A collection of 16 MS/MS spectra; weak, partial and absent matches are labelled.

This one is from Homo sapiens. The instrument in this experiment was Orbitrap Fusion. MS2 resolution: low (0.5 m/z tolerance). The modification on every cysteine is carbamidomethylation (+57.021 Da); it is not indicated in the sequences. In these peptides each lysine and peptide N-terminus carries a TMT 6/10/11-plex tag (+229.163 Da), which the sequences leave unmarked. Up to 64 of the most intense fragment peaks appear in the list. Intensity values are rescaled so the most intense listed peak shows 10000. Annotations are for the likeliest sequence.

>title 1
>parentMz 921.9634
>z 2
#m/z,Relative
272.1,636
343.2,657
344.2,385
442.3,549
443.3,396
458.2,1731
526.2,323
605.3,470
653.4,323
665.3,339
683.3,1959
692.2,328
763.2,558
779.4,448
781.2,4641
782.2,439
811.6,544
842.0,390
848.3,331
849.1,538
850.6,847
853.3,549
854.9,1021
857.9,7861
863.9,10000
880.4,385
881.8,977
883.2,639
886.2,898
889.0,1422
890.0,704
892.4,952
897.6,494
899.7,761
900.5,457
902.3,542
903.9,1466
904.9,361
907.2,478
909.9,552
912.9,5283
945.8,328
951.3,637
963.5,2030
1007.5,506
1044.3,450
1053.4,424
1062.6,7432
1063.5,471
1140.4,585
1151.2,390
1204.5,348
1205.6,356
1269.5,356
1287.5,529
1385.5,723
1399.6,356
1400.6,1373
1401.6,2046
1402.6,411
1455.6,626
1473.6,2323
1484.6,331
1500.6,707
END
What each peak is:
b8 1062.6
precursor-18^2+ 912.9
y7 781.2
b13-98 1473.6
b7 963.5
y7-98 683.3
b2 458.2
b6 892.4
y13 1385.5
y14 1500.6
b1 343.2
y9 951.3
y2 272.1
y12-98 1140.4
y7-18 763.2
y9-98 853.3
y13-98 1287.5
b8 iso1 1063.5
b3 605.3
b5 779.4
y11-98 1053.4
y8 880.4
b4 692.2
y4 526.2
Interpretation: IDFSSIAVPGTSS[Phospho]PR (prob. 65%) or IDFSSIAVPGTS[Phospho]SPR (prob. 30%)
Observed mass: 1841.912 Da

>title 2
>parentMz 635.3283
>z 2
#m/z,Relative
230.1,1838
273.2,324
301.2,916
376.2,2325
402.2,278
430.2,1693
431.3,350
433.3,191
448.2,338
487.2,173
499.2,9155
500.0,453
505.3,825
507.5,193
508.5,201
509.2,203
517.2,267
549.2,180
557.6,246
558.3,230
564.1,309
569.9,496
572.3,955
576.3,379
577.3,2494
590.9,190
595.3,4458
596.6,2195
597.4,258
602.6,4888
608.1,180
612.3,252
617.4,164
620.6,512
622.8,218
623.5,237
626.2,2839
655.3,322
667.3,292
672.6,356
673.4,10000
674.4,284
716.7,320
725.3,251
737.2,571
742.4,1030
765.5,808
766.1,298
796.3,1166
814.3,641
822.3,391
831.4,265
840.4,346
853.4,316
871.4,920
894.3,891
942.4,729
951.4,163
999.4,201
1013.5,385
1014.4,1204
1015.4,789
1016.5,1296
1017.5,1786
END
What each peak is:
y4 673.4
b3-98 499.2
precursor-18^2+ 626.2
y1 376.2
b2 430.2
b6-98 796.3
y5-98 742.4
y6-98 871.4
b1 301.2
b6 894.3
y2 505.3
b3-98 iso1 500.0
y5-18 822.3
y3 576.3
b2 iso1 431.3
y5 840.4
a1 273.2
y4-18 655.3
b5-98 667.3
y4 iso1 674.4
a2 402.2
y3-18 558.3
y6-18 951.4
Interpretation: AES[Phospho]PAEK (prob. 99%)
Chemical formula: C46[13C]8H91N10[15N]2O20P | Bonds covered: 6 of 6 | Observed mass: 1268.642 Da

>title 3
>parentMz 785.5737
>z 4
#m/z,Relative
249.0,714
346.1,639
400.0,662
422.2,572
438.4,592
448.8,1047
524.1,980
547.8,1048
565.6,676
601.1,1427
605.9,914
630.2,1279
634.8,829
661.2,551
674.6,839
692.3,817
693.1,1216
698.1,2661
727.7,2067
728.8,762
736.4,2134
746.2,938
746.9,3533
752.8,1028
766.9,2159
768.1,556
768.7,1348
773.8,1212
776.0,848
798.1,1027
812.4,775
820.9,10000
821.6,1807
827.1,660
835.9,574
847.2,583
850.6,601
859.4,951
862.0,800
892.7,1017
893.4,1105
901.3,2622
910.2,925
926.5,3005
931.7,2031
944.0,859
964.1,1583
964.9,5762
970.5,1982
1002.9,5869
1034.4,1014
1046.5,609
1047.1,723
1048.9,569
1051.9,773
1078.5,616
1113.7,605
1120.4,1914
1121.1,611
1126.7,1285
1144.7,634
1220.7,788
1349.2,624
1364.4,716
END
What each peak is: no assignments
Interpretation: no reliable match
Observed mass: 3138.266 Da

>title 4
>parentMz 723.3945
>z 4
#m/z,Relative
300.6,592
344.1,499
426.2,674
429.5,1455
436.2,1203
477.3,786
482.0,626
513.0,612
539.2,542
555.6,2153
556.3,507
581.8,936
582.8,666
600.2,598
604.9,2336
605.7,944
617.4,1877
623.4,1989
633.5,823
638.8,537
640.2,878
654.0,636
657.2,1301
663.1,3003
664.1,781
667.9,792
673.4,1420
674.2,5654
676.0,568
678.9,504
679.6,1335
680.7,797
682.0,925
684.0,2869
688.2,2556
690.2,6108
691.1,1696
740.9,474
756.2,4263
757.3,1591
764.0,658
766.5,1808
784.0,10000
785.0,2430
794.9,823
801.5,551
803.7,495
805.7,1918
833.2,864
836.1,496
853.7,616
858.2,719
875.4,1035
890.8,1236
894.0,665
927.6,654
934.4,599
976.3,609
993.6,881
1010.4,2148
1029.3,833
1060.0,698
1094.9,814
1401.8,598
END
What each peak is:
y12^2+ 784.0
y10^2+ 674.2
b11^2+ 663.1
b21^3+ 805.7
b7^2+ 429.5
b5 657.2
y14^2+ 890.8
y8^2+ 581.8
y2 477.3
b13-18^2+ 764.0
b11-18^2+ 654.0
y15^2+ 934.4
b4 600.2
y16^3+ 678.9
Interpretation: ISVAGVTS[Phospho]SNVGYLAHAIHQVTK (prob. 45%) or ISVAGVTSS[Phospho]NVGYLAHAIHQVTK (prob. 45%) or ISVAGVT[Phospho]SSNVGYLAHAIHQVTK (prob. 10%)
Observed mass: 2889.549 Da

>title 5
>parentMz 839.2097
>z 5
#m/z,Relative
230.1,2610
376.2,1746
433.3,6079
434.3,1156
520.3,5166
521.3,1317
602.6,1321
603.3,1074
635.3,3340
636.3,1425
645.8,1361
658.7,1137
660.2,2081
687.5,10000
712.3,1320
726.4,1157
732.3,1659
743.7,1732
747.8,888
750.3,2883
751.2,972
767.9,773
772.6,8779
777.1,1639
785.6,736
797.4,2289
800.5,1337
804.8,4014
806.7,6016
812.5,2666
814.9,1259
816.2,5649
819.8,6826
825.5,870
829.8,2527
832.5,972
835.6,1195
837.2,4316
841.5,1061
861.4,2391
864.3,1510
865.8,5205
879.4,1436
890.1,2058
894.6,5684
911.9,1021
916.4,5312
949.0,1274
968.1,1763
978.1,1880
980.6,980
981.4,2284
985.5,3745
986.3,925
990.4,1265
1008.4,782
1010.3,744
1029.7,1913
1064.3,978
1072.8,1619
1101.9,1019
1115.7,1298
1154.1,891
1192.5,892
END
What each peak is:
precursor-98^5+ 819.8
y2 433.3
b15^3+ 916.4
y3 520.3
y4 635.3
y5 750.3
y6-18 861.4
b7^2+ 660.2
b10^2+ or b17^3+ 968.1
y1 376.2
y6 879.4
y4 iso1 636.3
y3 iso1 521.3
y7-18 990.4
precursor-18^5+ 835.6
y2 iso1 434.3
y5 iso1 751.2
y7 1008.4
Interpretation: EEEDKDDEEKPKIEDVGS[Phospho]DEEDDSGK (prob. 99%)
Chemical formula: C158[13C]20H285N35[15N]5O72P | Bonds covered: 9 of 25 | Observed mass: 4191.012 Da

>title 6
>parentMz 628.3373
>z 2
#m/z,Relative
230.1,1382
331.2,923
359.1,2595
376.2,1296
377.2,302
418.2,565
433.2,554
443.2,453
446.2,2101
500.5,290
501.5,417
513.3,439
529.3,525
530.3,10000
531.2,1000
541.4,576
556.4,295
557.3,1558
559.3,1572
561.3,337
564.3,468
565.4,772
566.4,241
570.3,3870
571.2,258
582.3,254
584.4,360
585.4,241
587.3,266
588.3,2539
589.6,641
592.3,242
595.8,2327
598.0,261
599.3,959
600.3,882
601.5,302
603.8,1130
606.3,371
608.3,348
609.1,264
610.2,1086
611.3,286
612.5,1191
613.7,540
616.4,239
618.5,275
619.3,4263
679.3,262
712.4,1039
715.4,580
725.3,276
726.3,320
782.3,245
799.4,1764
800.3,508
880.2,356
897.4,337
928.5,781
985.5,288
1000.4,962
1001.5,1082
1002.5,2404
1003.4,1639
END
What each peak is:
y3 530.3
precursor-18^2+ 619.3
b1 359.1
b2 446.2
y6-98 799.4
b3 559.3
y1 376.2
y5-98 712.4
y4-98 599.3
a1 331.2
b3-18 541.4
a2 418.2
y2 433.2
y6-98 iso1 800.3
y3-17 513.3
y6 897.4
b4 726.3
y1 iso1 377.2
b5-98 725.3
y4-18 679.3
b6-98 782.3
Interpretation: ESLS[Phospho]PGK (prob. 99%)
Chemical formula: C46[13C]8H93N10[15N]2O19P | Bonds covered: 6 of 6 | Observed mass: 1254.660 Da

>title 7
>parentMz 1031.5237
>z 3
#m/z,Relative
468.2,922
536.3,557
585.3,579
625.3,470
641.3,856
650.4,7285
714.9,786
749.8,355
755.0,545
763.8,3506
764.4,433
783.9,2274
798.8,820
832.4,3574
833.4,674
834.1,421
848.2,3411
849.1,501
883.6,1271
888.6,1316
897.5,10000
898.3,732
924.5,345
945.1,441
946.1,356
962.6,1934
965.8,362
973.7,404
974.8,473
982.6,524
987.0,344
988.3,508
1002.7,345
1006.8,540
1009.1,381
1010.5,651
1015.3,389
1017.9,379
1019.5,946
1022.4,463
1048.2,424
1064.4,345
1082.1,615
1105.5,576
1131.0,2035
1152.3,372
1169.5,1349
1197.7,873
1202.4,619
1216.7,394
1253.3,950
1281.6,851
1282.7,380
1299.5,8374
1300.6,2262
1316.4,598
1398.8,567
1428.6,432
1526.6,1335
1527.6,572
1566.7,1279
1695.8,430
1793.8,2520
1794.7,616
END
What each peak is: no assignments
Interpretation: not identified
Observed mass: 3091.549 Da

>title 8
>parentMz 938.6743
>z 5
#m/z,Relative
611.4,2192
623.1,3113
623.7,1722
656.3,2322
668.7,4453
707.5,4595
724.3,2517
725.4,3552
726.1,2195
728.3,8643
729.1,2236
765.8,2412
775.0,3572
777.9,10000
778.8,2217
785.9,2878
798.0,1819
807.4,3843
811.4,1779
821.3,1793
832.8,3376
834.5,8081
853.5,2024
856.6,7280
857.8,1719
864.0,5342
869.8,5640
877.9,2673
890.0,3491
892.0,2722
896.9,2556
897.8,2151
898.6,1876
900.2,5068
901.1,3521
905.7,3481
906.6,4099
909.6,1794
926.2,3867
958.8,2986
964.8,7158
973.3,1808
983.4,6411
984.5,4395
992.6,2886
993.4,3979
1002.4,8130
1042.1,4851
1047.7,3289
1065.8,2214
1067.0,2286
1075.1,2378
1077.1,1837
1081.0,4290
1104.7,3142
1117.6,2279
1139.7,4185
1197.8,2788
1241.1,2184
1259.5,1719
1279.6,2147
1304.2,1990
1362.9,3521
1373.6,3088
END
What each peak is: no assignments
Interpretation: unidentified
Observed mass: 4688.335 Da

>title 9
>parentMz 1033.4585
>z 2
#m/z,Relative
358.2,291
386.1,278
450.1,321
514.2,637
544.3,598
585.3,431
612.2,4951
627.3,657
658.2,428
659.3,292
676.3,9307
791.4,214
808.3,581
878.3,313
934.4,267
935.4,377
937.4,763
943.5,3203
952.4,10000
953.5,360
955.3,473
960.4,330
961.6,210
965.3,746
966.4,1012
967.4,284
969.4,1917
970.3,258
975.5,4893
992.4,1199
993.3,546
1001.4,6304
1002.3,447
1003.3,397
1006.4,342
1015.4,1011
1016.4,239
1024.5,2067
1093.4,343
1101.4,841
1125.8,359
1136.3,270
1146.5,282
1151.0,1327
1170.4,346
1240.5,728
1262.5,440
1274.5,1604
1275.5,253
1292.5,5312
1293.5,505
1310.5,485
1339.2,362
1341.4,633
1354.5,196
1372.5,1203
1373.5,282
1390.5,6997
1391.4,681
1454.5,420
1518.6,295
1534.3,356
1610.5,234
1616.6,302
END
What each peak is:
y5 676.3
b10 1390.5
b10-98 1292.5
b3 612.2
precursor-18^2+ 1024.5
b10-18 1372.5
b7 1101.4
y8 965.3
y10 1240.5
b10 iso1 1391.4
b4-98 627.3
b3-98 514.2
y11 1341.4
b5-18 808.3
b10-98 iso1 1293.5
b6-18 955.3
y5-18 658.2
y12 1454.5
b8-18 1170.4
y9 1093.4
y3 450.1
y7 878.3
b12 1616.6
b12-98 1518.6
b1 358.2
b9 1275.5
y14-98 1610.5
y6 791.4
Interpretation: QSS[Phospho]LTFQSSDPEQM[Oxidation]R (prob. 70%) or QS[Phospho]SLTFQSSDPEQM[Oxidation]R (prob. 30%)
Observed mass: 2064.902 Da

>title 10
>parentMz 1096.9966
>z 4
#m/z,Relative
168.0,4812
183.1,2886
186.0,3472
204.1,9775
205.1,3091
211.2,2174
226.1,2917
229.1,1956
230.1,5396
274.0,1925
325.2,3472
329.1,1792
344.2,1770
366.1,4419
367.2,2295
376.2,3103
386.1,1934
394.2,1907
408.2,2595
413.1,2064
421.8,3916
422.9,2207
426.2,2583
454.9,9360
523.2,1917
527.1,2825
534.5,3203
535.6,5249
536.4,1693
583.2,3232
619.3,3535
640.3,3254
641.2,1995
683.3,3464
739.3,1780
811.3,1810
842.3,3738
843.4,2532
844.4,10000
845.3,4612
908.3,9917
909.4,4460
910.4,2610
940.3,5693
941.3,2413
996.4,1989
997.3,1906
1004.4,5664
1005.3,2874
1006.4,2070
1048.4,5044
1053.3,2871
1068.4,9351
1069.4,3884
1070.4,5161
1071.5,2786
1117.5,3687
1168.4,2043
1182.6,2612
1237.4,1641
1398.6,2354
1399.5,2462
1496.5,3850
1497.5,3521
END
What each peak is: no assignments
Interpretation: no confident match
Observed mass: 4383.957 Da

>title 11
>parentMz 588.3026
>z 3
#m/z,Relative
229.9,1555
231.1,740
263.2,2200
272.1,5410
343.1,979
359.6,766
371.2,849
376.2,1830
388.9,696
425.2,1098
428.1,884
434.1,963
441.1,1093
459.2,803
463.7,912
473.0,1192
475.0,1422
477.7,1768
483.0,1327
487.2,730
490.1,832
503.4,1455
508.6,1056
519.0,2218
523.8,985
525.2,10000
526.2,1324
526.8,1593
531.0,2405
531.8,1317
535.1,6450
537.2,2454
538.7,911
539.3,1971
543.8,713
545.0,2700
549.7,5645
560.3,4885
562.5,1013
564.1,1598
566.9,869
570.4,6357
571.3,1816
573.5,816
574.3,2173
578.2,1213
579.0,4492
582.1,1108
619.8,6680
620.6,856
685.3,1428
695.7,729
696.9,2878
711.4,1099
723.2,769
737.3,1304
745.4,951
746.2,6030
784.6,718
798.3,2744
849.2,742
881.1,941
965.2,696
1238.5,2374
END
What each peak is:
y5 525.2
b9^2+ 619.8
b8-98^2+ 535.1
b3 570.4
b12^2+ 746.2
y2 272.1
b11^2+ 696.9
b5 798.3
b9 1238.5
y5^2+ 263.2
b3 iso1 571.3
b7-98^2+ 477.7
b7^2+ 526.8
b4 685.3
y9^2+ 483.0
y5 iso1 526.2
b12-18^2+ 737.3
y7 711.4
b1 343.1
y4 428.1
y3 371.2
y9 965.2
Interpretation: ILNDLSS[Phospho]DAPGVPR (prob. 55%) or ILNDLS[Phospho]SDAPGVPR (prob. 40%)
Observed mass: 1761.886 Da

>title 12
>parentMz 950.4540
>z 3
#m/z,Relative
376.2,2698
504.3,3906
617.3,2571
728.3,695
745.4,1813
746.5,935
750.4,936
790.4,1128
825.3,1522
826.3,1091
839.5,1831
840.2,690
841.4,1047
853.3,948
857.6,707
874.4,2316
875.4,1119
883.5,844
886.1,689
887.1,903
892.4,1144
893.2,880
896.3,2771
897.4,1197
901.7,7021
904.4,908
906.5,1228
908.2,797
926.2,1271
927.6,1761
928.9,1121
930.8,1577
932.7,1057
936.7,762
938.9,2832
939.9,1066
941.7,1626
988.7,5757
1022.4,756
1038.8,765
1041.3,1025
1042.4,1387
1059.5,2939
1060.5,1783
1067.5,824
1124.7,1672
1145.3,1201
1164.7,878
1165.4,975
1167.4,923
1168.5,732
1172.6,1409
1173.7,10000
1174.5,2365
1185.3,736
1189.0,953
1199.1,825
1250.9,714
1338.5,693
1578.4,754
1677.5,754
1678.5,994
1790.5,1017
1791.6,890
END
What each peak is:
b19^2+ 1173.7
b16^2+ 988.7
y2 504.3
y7 1059.5
y1 376.2
y3 617.3
y5 874.4
b13^2+ 839.5
y4 745.4
y7 iso1 1060.5
b19-98^2+ 1124.7
b5 825.3
y8 1172.6
b6 926.2
y5 iso1 875.4
b7 1041.3
b14 1790.5
b20-98^2+ 1189.0
y4 iso1 746.5
b9-18 1167.4
b14 iso1 1791.6
b19-18^2+ 1164.7
b6-18 908.2
b12 1578.4
b13 1677.5
b9 1185.3
b9-18 iso1 1168.5
y4-17 728.3
Interpretation: S[Phospho]AEDLTDGSYDDVLNAEQLQK (prob. 95%)
Chemical formula: C112[13C]8H192N27[15N]2O48P | Bonds covered: 12 of 20 | Observed mass: 2848.340 Da

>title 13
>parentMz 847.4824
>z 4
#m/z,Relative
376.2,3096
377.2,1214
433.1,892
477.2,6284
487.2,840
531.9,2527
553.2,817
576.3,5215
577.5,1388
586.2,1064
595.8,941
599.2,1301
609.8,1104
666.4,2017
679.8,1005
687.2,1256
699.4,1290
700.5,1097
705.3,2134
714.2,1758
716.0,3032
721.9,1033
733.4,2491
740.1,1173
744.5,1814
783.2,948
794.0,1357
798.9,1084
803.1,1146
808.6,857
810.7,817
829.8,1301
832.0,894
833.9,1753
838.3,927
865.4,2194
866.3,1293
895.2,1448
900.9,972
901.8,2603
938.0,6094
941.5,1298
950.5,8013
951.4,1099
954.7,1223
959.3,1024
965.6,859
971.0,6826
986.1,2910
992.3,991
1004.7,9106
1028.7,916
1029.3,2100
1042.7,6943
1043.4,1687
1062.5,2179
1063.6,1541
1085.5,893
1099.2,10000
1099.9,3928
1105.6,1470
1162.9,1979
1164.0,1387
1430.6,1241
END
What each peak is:
b20^2+ 1099.2
b17^2+ 950.5
b19^2+ 1042.7
y2 477.2
y3 576.3
y1 376.2
b12^2+ 716.0
b18^2+ 986.1
y7^2+ 531.9
b15^2+ or y14^2+ 865.4
y7 1062.5
y4 705.3
b21^2+ or b22-98^2+ 1162.9
y11^2+ 744.5
y7 iso1 1063.6
b9 1105.6
y3 iso1 577.5
y12^2+ 794.0
b17-18^2+ 941.5
b12 1430.6
b16^2+ 900.9
y8^2+ 595.8
y17^2+ 1028.7
y18^2+ 1085.5
y6 965.6
Interpretation: ALGS[Phospho]VGPVDLLVNNAAVALLQPFLEVTK (prob. 99%)
Chemical formula: C147[13C]8H259N34[15N]2O45P | Bonds covered: 15 of 27 | Observed mass: 3385.900 Da

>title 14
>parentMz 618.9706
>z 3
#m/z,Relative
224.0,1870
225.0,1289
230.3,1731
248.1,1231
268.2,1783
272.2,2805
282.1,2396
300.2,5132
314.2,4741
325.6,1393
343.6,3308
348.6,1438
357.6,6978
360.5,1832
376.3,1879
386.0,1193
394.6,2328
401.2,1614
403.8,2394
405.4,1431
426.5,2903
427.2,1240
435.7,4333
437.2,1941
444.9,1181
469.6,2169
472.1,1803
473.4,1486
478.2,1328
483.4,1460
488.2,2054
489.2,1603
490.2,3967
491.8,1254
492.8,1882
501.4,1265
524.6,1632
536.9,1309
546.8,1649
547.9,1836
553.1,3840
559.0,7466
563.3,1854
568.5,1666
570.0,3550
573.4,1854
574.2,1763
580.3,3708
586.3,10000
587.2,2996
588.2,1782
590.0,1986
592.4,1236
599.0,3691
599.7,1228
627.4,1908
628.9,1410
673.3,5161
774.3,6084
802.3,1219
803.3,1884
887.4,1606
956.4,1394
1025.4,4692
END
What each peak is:
precursor-98^3+ 586.3
b4^2+ 357.6
y7 774.3
y6 673.3
b3^2+ 314.2
b2 490.2
y2 272.2
b3 627.4
b5^2+ 401.2
y8 887.4
b9-98^2+ 599.7
Interpretation: LM[Oxidation]HSSS[Phospho]LTNSSIPR (prob. 85%) or LM[Oxidation]HSS[Phospho]SLTNSSIPR (prob. 10%)
Chemical formula: C71[13C]4H129N21[15N]O28PS | Bonds covered: 8 of 13 | Observed mass: 1853.890 Da

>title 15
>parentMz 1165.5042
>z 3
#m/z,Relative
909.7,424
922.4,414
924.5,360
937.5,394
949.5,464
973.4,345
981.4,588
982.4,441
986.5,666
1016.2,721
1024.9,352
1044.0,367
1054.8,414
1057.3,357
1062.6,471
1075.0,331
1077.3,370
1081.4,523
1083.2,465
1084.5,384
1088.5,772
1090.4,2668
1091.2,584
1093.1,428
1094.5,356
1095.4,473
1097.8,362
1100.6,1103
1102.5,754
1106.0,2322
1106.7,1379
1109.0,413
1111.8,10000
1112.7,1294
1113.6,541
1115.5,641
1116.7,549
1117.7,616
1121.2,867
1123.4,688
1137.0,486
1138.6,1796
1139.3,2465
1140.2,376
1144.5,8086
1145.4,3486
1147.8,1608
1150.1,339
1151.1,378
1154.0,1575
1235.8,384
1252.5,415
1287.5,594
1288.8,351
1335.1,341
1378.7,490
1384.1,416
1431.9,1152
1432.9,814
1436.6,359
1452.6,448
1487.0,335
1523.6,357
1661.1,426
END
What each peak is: no assignments
Interpretation: unidentified
Observed mass: 3493.491 Da

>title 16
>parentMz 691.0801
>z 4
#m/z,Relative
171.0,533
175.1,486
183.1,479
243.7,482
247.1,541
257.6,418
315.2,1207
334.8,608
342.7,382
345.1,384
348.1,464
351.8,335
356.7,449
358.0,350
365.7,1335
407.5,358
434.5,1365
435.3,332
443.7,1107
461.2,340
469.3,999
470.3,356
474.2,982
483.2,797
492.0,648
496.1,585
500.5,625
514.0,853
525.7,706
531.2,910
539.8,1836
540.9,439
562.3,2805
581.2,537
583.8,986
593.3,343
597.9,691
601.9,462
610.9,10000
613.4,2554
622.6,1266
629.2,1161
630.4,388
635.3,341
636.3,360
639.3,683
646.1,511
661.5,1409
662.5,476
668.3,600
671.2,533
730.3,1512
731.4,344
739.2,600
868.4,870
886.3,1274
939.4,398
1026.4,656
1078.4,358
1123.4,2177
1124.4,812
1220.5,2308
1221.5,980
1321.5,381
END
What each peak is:
y11^2+ 610.9
y10^2+ 562.3
y11 1220.5
y10 1123.4
b4 730.3
y12^2+ 661.5
y7^2+ 434.5
b4^2+ 365.7
b6-98 886.3
b9-98^2+ 622.6
b3^2+ 315.2
b3 629.2
b6-98^2+ 443.7
y13^3+ 474.2
y11 iso1 1221.5
y4 531.2
y7 868.4
b8^2+ 597.9
y9 1026.4
y5 668.3
y6 739.2
b2-18 496.1
y1 175.1
b2^2+ 257.6
y8 939.4
b3 iso1 630.4
y3 345.1
y12 1321.5
b4 iso1 731.4
Interpretation: FHDTSS[Phospho]PLM[Oxidation]VTPPSAEAHWAVR (prob. 75%) or FHDTS[Phospho]SPLM[Oxidation]VTPPSAEAHWAVR (prob. 20%)
Observed mass: 2760.291 Da